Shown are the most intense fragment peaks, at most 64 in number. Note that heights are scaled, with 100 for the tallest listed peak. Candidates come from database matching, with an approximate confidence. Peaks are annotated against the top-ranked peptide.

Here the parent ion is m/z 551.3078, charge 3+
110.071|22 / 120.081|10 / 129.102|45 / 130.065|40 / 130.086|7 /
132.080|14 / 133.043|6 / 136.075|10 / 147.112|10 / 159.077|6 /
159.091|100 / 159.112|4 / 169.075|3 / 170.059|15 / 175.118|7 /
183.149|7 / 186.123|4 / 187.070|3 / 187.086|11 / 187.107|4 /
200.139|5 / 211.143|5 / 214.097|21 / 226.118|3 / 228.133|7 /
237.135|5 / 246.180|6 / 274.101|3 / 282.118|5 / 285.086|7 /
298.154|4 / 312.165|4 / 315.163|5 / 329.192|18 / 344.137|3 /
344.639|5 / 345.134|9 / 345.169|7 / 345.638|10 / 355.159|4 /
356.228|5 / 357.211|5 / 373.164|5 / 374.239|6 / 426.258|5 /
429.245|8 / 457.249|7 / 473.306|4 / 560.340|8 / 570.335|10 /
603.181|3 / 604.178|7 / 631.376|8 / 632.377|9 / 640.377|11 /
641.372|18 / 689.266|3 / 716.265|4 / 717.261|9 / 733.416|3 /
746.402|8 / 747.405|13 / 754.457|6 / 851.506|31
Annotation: y1 +R at 175.118 | y3 +PG at 329.192 | y4 +Q at 457.249 | y5 +L at 570.335 | y6 +A at 641.372 | y7 +L at 754.457 | y8 +P at 851.506 | y8++ at 426.258 | y12++ at 640.377 | y13++ +W at 733.416 | b2 +WW at 373.164 | y3-NH3 at 312.165 | y12-H2O++ at 631.376 | a2 at 345.169 | int KDGK at 429.245 | imm(W) at 159.091
Candidates: {"WWKDGKPLALQPGR": "high, 99%"}
Calculated mass: 1650.8994 Da | Bond coverage: 9 of 13 | Protein: Roundabout homolog 4 (ROBO4, Q8WZ75) | Position in protein: 171-184 | Taxon: Homo sapiens | Measured neutral mass: 1650.902 Da | Order not fixed by the main ion series: K3-K6, P12-G13

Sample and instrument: Material from Homo sapiens was analysed. Sample details: material: urine; clinical group: healthy; extract: protein fraction (ultrafiltration retentate, digested); fraction: fraction 7-9; method: LC-MS/MS, Q Exactive. Acquired with HCD fragmentation.